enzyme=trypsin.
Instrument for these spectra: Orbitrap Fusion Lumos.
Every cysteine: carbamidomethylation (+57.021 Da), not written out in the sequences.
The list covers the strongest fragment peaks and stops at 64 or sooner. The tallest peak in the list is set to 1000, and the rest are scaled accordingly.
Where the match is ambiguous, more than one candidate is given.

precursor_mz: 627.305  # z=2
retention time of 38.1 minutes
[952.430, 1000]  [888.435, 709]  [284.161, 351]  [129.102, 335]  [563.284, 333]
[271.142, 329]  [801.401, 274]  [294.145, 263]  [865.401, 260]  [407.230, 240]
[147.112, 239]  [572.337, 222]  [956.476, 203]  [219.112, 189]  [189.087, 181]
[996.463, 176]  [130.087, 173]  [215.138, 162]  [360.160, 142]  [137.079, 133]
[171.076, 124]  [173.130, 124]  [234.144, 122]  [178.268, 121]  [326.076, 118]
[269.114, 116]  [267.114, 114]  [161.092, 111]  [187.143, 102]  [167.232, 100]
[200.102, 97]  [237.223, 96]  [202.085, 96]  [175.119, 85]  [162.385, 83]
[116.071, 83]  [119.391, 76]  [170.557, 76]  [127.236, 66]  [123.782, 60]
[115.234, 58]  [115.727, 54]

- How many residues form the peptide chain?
  The peptide has 12 residues.

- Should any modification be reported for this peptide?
  Yep: oxidation on M11.

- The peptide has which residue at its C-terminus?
  Lysine (K)

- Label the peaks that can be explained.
  129.102 (y1-H2O), 130.087 (y1-NH3), 147.112 (y1), 161.092 (a2), 171.076 (b2-H2O), 189.087 (b2), 284.161 (b3-H2O), 294.145 (y2), 407.230 (y3), 572.337 (y6-CH4SO), 801.401 (y8-CH4SO), 865.401 (y8), 888.435 (y9-CH4SO), 952.430 (y9)

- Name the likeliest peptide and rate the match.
  1) STISNDGATIM[+15.9949]K (prob. 99%)

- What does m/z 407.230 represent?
  The ion at m/z 407.230 is y3, corresponding to the last 3 residues (IMK), charge 1+.